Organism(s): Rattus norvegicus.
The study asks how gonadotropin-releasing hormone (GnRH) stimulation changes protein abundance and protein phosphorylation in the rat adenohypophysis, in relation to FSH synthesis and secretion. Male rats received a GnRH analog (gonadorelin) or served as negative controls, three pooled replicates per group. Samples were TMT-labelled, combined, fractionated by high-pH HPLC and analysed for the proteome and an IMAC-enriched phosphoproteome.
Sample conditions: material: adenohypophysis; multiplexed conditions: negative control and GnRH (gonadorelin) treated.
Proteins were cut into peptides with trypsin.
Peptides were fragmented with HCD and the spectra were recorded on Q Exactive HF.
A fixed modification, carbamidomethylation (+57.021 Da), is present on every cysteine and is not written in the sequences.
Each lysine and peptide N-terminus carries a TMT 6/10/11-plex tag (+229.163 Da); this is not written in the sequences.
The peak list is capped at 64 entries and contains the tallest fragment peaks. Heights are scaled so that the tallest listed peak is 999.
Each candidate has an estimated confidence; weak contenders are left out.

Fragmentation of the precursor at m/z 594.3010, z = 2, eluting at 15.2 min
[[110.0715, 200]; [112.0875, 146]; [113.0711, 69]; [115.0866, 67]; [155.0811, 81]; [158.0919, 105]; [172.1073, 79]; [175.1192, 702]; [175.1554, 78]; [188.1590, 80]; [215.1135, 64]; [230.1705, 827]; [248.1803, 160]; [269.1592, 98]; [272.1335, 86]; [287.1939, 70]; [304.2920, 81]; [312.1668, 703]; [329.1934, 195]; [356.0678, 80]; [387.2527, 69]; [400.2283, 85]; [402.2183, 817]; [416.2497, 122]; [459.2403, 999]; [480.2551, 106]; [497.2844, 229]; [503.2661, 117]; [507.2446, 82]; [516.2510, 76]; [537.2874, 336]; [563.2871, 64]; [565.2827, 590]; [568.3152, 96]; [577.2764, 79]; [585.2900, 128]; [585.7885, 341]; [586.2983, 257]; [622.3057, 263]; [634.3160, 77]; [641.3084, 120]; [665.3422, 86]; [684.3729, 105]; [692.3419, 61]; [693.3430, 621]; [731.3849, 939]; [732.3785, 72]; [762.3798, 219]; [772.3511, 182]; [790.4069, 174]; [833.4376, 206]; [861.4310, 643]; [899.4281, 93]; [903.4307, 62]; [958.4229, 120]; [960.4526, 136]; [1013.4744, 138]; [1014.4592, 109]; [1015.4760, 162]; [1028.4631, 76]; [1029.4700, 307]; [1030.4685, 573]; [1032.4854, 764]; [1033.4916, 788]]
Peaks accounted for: y1+ = 175.1192, y5+ = 641.3084, y6+ = 772.3511, b1+ = 416.2497, b3+ = 634.3160, b4+ = 762.3798, b5+ = 899.4281, b6+ = 1013.4744, b6++ = 507.2446, y1-NH3+ = 158.0919, y2-NH3+ = 272.1335, parent-H2O++ = 585.2900, parent-NH3++ = 585.7885, Imm-H = 110.0715, Imm-R-NH3 = 112.0875, cleaved tag = 230.1705
Interpretation: WMSQHNR
Estimated probability: 99%
PTMs: only the fixed ones
Monoisotopic mass: 1186.5869 Da
Precursor error: +0.5 ppm
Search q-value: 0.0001
From protein: Platelet-activating factor acetylhydrolase IB subunit alpha2 (Pafah1b2, O35264)
Precursor neutral mass: 1186.587 Da